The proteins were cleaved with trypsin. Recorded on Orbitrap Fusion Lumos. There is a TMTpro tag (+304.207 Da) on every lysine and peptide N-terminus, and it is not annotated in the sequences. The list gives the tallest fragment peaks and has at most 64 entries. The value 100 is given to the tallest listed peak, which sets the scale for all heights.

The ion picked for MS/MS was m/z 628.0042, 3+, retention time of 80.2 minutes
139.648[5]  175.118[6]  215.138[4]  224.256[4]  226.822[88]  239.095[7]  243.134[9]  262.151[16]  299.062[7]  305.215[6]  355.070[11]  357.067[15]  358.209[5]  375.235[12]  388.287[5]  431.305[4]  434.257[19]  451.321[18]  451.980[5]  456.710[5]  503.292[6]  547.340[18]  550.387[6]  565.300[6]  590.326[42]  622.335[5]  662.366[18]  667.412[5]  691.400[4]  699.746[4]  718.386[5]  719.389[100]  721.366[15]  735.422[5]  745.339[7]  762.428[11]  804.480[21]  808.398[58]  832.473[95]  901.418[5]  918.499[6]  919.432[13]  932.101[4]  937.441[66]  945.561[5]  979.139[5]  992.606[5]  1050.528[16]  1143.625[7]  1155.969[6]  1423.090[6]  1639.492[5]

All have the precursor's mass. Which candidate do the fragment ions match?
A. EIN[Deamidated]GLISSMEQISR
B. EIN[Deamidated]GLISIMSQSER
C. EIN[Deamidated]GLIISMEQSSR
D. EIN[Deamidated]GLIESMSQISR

D fits best.

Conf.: 0.99
Explained peaks: y1+ +R at 175.118; y2+ +S at 262.151; y3+ +I at 375.235; y4+ +Q at 503.292; y5+ +S at 590.326; y6+ +M at 721.366; y7+ +S at 808.398; y8+ +E at 937.441; y9+ +I at 1050.528; b1+ +E at 434.257; b2+ +I at 547.340; b3+ +N[Deamidated] at 662.366; b4+ +G at 719.389; b5+ +L at 832.473; b6+ +I at 945.561; y3-NH3+ at 358.209; y8-H2O+ at 919.432; b8-H2O+ at 1143.625; a5+ at 804.480; internal-IE-CO at 215.138; internal-IE at 243.134; whole tag at 305.215